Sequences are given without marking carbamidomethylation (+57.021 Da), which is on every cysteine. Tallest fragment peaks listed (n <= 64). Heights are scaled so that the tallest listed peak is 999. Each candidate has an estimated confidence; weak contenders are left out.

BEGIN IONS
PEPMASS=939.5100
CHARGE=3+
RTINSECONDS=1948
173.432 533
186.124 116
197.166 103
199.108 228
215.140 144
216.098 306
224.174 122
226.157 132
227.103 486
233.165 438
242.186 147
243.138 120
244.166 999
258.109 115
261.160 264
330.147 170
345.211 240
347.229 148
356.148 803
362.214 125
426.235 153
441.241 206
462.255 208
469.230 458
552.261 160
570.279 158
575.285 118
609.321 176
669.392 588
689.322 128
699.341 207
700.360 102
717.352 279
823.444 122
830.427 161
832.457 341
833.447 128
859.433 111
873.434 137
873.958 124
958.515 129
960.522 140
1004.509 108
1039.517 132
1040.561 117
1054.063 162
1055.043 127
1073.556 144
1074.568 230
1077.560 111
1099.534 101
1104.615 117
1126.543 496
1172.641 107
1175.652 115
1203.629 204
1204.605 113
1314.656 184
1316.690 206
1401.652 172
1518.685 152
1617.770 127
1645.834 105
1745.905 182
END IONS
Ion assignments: 224.174: b2-H2O; 242.186: b2; 244.166: y2; 345.211: y3; 356.148: int. PEE; 426.235: int. PNLT; 469.230: int. LPEE; 570.279: int. PEEIT; 669.392: y6; 832.457: y7; 958.515: b8; 1054.063: y18 2+; 1074.568: b18 2+; 1172.641: b10; 1203.629: y10; 1745.905: y15
Match: KLPEEITFITAQELENKYPNLTPK, probable, 90%
Share of listed intensity explained: 37%
Bonds covered: 10 of 23
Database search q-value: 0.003
Protein's organism: Fusobacterium nucleatum
Precursor neutral mass: 2815.508 Da
Residues the ladder does not order: K1-L2, P3-I6, T7-F8, A11-L14, E15-K17, P19-L21, P23-K24

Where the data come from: The analysed material came from Fusobacterium nucleatum subsp. nucleatum ATCC 23726. Cleavage enzyme: trypsin. Precursors were fragmented using HCD; instrument: Orbitrap Fusion.